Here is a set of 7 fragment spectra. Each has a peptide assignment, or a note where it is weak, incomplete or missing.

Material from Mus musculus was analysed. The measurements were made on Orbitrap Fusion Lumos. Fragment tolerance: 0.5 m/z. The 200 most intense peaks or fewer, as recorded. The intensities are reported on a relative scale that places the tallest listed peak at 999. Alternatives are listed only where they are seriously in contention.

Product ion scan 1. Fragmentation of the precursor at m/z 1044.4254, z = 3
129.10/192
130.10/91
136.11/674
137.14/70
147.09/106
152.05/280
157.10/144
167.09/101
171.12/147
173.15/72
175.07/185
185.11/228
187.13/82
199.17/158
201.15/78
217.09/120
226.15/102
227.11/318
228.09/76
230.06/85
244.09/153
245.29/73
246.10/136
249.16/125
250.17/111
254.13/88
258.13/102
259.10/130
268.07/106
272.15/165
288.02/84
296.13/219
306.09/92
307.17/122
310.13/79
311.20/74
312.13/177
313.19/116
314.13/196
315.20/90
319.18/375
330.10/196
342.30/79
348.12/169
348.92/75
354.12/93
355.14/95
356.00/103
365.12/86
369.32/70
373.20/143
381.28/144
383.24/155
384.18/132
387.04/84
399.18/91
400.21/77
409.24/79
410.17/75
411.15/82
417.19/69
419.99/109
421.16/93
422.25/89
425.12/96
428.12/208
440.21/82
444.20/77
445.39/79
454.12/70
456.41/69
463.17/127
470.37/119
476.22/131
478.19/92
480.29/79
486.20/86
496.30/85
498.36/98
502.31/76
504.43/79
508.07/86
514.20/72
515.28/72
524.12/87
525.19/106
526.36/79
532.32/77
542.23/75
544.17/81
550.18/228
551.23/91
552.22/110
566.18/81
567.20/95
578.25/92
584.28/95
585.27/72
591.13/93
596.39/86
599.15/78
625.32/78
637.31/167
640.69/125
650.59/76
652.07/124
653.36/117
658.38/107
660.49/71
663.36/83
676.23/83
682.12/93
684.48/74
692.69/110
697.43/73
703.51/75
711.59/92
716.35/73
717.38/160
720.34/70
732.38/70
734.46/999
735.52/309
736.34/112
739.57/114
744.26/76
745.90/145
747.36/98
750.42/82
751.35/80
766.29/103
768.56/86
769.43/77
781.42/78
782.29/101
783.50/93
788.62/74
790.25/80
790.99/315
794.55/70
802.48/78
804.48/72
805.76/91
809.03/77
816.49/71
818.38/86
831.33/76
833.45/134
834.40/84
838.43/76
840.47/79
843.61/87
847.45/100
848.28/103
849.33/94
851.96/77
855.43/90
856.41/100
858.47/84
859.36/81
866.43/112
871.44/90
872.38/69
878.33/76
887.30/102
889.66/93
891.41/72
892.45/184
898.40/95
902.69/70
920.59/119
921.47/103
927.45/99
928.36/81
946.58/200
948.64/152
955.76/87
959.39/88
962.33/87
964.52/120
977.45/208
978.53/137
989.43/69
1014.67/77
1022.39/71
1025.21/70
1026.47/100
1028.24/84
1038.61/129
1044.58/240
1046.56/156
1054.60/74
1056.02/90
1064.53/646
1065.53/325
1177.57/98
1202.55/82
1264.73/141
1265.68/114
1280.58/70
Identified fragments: no ion series assigned
Peptide candidates: no peptide assigned

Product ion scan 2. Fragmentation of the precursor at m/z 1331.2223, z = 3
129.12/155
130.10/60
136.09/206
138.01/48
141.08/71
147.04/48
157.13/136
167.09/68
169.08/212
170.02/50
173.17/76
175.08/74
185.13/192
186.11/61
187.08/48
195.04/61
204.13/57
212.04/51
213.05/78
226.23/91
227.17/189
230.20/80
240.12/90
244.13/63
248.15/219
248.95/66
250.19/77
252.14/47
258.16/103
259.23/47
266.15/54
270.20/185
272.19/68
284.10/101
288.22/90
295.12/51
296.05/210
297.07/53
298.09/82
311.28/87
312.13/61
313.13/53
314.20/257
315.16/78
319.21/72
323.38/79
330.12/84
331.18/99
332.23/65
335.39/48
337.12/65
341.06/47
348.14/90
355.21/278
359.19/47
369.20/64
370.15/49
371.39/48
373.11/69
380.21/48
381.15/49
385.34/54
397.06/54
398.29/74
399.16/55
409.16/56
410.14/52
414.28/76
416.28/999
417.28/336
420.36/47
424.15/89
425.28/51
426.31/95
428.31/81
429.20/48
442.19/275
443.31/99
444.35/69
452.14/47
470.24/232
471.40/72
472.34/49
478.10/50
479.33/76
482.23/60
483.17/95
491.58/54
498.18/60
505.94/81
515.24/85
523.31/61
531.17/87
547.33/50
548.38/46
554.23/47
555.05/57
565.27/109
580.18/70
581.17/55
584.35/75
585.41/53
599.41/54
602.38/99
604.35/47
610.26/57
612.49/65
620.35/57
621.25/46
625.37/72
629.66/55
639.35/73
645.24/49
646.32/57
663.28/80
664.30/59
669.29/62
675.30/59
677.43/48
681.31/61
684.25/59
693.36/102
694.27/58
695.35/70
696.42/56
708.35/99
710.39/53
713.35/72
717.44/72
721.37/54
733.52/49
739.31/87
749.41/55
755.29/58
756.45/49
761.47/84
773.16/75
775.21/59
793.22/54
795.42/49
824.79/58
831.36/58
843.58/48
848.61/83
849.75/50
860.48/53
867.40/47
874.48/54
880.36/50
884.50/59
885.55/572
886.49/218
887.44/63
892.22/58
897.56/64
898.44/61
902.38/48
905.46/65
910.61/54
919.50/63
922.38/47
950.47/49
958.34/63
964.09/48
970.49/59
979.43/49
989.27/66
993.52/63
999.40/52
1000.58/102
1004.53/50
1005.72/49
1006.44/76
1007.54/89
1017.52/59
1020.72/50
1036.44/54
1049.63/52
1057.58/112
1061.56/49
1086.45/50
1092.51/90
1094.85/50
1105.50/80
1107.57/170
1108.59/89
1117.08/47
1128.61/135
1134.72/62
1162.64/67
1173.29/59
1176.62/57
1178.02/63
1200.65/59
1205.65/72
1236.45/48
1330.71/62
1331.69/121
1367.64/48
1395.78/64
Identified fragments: no ion series assigned
Peptide candidates: unknown

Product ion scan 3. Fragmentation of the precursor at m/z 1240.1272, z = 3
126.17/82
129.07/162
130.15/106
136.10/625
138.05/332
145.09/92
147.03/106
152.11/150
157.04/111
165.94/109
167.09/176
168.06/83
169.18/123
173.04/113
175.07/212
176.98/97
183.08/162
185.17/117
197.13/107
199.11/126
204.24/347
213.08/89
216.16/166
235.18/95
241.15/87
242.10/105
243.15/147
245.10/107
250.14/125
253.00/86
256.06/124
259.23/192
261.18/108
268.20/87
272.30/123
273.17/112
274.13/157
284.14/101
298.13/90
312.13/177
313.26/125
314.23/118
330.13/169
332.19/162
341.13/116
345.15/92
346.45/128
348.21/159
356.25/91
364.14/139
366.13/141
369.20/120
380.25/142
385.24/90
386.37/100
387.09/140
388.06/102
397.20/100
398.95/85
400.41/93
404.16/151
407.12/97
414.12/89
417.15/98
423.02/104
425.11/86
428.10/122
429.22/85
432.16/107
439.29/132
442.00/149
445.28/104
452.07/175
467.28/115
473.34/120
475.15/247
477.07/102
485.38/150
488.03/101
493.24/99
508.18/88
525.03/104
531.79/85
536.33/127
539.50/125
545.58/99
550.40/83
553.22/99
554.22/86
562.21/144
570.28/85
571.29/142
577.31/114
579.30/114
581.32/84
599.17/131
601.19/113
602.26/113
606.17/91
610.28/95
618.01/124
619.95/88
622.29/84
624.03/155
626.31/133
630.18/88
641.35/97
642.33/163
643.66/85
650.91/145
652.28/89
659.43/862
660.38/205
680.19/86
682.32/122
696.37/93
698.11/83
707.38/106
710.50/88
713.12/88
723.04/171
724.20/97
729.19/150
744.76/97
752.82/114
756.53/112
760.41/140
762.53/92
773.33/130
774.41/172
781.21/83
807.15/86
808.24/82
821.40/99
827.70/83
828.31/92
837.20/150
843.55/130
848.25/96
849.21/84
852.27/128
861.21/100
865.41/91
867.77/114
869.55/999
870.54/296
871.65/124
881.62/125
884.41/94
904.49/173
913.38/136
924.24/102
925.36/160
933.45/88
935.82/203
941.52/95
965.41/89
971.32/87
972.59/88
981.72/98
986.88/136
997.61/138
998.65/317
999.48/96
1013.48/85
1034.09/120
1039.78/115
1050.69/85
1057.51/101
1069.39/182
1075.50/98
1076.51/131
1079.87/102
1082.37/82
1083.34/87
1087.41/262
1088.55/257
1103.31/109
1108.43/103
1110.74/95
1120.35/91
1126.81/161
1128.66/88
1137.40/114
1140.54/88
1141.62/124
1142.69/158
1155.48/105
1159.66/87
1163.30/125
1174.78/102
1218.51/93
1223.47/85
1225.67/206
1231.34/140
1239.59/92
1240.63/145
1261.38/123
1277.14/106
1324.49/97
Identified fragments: no ion series assigned
Peptide candidates: no reliable match

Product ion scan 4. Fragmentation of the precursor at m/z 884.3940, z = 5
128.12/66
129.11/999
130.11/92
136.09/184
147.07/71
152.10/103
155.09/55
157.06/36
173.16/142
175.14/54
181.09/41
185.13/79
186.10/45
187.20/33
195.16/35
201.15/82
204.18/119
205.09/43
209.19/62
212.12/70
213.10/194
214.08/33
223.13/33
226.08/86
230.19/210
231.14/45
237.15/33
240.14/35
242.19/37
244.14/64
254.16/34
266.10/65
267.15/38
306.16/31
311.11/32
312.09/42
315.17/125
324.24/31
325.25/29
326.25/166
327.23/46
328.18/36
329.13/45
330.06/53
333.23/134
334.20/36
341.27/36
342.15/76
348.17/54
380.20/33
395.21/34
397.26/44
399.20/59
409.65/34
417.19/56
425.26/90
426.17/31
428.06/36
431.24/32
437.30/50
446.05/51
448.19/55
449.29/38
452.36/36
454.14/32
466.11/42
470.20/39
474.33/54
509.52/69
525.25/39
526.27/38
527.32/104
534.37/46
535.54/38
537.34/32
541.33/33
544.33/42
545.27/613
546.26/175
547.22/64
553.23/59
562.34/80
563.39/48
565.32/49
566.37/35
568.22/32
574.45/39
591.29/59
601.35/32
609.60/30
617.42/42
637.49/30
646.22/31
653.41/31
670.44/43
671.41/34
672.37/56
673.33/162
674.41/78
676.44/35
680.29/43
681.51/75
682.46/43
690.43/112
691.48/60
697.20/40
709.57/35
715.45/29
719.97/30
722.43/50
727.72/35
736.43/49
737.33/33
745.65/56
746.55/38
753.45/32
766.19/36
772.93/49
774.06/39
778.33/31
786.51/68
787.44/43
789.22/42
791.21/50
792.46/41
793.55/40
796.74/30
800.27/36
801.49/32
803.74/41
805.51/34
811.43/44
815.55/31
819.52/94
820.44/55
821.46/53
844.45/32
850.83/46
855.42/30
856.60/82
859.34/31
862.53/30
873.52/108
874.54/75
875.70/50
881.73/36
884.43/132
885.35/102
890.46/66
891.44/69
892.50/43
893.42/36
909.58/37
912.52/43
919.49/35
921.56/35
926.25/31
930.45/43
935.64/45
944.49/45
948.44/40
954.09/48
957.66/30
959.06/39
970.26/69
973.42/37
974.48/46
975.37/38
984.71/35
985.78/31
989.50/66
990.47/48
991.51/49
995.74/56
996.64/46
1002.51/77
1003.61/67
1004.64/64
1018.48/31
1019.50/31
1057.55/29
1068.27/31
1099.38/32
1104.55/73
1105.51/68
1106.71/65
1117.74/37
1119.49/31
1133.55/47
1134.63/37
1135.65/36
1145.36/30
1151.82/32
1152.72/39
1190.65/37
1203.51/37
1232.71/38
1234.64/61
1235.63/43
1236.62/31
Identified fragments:
204.18 → y2 +GK
333.23 → y3 +E
448.19 → y4 +D
545.27 → y5 +P
673.33 → y6 +K
786.51 → y7 +L
873.52 → y8 +S
1002.51 → y9 +E
1133.55 → y10 +M
1234.64 → y11 +T
201.15 → b2 +VT
541.33 → b5 +KPD
753.45 → b7 +LV
129.11 → y1-H2O
315.17 → y3-H2O
527.32 → y5-H2O
173.16 → a2
136.09 → immonium Y
546.26 → y5 13C
787.44 → y7 13C
874.54 → y8 13C
1134.63 → y10 13C
1235.63 → y11 13C
Peptide candidates:
- VTKPDLVHQEAVDKEES(ph)YES(ph)SGEHESLTMESLKPDEGK [very low]
- VTKPDLVHQEAVDKEES(ph)YESS(ph)GEHESLTMESLKPDEGK [very low]
- VTKPDLVHQEAVDKEES(ph)YESSGEHES(ph)LTMESLKPDEGK [very low]
- VTKPDLVHQEAVDKEESYES(ph)S(ph)GEHESLTMESLKPDEGK [very low]
The site of the modification is ambiguous.

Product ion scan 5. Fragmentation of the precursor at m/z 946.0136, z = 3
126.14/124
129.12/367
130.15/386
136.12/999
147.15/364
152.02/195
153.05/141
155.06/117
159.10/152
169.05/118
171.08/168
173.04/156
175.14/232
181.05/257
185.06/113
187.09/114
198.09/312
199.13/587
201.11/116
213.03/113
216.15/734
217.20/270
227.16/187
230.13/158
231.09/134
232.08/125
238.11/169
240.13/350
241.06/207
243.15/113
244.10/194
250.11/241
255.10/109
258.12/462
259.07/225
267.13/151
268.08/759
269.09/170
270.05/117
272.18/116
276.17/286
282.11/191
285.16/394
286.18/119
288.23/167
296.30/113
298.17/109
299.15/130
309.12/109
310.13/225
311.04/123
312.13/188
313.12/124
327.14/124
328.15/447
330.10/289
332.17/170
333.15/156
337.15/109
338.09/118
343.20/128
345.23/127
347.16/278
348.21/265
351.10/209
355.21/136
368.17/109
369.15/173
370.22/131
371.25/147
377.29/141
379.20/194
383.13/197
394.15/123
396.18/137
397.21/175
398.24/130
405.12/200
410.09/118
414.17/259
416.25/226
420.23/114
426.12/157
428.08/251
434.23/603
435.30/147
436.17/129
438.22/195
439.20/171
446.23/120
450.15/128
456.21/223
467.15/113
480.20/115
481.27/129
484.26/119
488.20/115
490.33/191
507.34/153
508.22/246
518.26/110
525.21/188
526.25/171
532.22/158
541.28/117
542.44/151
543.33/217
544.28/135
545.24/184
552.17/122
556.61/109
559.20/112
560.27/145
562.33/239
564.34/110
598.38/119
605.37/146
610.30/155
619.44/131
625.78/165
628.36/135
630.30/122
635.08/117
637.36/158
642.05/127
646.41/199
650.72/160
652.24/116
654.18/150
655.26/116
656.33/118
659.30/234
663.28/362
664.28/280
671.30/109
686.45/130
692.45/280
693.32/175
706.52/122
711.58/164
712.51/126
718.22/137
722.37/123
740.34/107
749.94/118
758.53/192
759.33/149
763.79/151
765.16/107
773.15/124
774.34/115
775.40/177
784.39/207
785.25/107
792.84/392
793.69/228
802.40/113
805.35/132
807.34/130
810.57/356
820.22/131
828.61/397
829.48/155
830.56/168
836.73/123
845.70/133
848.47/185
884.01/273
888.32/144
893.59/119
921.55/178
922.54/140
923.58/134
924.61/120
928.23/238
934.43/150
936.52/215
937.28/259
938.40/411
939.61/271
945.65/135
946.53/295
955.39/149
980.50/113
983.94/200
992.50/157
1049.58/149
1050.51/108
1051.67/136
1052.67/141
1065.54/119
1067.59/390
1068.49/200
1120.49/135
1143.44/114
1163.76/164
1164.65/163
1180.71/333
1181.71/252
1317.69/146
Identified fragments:
147.15 → y1 +K
276.17 → y2 +E
347.16 → y3 +A
434.23 → y4 +S
562.33 → y5 +Q
663.28 → y6 +T
810.57 → y7 +F
938.40 → y8 +Q
1067.59 → y9 +E
1180.71 → y10 +L
1317.69 → y11 +H
216.15 → b2 +SQ
383.13 → b3 +S(ph)
828.61 → b13++
129.12 → y1-H2O
198.09 → b2-H2O
199.13 → b2-NH3
285.16 → b3-H3PO4
414.17 → b4-H3PO4
671.30 → b6-H3PO4
435.30 → y4 13C
1068.49 → y9 13C
1181.71 → y10 13C
Peptide candidates:
- SQS(ph)EEQS(ph)EASS(ph)EHLEQFTQSAEK [low]
- SQS(ph)EEQSEAS(ph)S(ph)EHLEQFTQSAEK [very low]
- SQS(ph)EEQS(ph)EAS(ph)SEHLEQFTQSAEK [very low]
- SQSEEQS(ph)EAS(ph)S(ph)EHLEQFTQSAEK [very low]
The site of the modification is ambiguous.
Protein match: Soluble lamin-associated protein of 75 kDa (Fam169a, Q5XG69)

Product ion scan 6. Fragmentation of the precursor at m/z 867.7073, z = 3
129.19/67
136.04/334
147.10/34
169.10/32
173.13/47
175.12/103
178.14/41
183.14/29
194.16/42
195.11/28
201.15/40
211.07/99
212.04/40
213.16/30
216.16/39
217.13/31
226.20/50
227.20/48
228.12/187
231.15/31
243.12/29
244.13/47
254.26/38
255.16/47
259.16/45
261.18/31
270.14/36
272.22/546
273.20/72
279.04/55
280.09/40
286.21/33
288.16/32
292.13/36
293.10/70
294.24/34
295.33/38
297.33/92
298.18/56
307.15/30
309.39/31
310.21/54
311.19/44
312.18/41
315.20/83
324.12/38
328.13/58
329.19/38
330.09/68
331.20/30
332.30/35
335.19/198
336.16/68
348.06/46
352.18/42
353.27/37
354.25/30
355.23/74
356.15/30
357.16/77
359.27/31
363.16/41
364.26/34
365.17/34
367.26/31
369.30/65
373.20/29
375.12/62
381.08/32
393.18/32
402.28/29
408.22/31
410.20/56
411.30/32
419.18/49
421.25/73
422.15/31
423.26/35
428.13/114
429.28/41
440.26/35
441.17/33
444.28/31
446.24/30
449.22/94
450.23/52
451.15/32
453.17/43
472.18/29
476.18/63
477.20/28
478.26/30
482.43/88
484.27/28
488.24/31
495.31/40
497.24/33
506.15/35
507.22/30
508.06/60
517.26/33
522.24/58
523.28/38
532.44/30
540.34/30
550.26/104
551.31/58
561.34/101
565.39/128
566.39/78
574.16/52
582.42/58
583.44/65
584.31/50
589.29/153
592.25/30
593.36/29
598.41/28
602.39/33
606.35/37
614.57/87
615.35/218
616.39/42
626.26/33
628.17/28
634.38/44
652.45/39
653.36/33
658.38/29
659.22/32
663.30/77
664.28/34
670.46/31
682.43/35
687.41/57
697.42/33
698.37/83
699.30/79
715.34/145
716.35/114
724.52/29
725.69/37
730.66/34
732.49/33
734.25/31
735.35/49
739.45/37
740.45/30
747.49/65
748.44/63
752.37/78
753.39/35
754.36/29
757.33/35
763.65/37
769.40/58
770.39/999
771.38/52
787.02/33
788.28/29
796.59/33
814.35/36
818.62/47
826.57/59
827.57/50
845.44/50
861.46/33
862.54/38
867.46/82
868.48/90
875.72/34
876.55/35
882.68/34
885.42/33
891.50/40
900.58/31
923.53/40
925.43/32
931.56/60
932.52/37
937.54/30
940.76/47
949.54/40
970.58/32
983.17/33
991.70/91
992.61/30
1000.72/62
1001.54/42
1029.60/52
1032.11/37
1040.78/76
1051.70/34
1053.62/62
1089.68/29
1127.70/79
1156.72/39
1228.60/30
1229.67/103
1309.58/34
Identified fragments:
175.12 → y1 +R
272.22 → y2 +P
453.17 → y3 +T(ph)
663.30 → y5 +PL
228.12 → b2 +VQ
315.20 → b3 +S
428.13 → b4 +L
355.23 → y3-H3PO4
565.39 → y5-H3PO4
845.44 → y7-H3PO4
211.07 → b2-NH3
1053.62 → b10-H3PO4
715.34 → a7
429.28 → b4 13C
664.28 → y5 13C
Peptide candidates:
- VQSLEGEKLS(ph)PKS(ph)DIS(ph)PLT(ph)PR [very high]
Calculated monoisotopic mass: 2600.0978 Da
Mass error: +0.9 ppm
Protein match: Microtubule-associated protein 1B (Map1b, P14873)

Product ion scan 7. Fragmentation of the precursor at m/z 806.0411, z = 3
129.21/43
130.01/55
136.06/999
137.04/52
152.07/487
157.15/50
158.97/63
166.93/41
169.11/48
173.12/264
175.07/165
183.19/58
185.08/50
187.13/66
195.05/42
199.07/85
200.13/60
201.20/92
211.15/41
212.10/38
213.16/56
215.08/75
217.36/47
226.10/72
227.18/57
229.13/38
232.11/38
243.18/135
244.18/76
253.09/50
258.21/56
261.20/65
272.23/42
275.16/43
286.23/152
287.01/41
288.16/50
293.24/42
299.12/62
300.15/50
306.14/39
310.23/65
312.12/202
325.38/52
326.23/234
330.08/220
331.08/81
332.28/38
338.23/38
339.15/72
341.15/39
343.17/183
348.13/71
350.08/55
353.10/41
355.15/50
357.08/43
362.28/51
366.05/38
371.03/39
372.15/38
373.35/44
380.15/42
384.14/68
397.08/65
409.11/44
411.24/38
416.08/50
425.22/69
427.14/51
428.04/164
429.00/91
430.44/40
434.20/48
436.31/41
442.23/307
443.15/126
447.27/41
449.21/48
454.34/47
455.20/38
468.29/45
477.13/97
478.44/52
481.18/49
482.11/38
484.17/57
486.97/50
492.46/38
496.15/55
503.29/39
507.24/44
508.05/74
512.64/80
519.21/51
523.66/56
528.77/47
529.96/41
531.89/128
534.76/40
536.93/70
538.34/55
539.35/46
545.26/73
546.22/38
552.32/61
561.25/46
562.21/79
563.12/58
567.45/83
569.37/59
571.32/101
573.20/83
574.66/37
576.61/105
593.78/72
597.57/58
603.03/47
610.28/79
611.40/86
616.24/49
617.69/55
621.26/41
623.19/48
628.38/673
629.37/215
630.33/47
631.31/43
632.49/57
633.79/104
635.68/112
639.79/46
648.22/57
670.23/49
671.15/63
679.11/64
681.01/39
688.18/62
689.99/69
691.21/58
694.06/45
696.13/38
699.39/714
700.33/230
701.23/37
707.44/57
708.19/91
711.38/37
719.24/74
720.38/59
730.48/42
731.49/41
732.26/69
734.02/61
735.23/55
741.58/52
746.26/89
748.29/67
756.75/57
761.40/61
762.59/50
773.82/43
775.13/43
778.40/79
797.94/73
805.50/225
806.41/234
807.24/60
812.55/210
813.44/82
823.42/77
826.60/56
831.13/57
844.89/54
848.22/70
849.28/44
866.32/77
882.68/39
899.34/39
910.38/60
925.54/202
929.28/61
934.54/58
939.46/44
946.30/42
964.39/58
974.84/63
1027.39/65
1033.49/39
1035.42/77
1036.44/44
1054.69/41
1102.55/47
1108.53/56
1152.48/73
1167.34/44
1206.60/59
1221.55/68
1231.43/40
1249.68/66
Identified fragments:
175.07 → y1 +R
343.17 → y3 +PA
442.23 → y4 +V
699.39 → y7 +AGE
812.55 → y8 +L
925.54 → y9 +L
1054.69 → y10 +E
173.12 → b2 +TA
286.23 → b3 +L
746.26 → b14++
326.23 → y3-NH3
571.32 → y5 or b6
628.38 → y6 or b7
443.15 → y4 13C
700.33 → y7 13C
813.44 → y8 13C
Peptide candidates:
- TALPTSGS(ph)S(ph)TGELELLAGEVPAR [very low]
- TALPTSGS(ph)ST(ph)GELELLAGEVPAR [very low]
- TALPTSGSS(ph)T(ph)GELELLAGEVPAR [very low]
- TALPTS(ph)GSS(ph)TGELELLAGEVPAR [very low]
The site of the modification is ambiguous.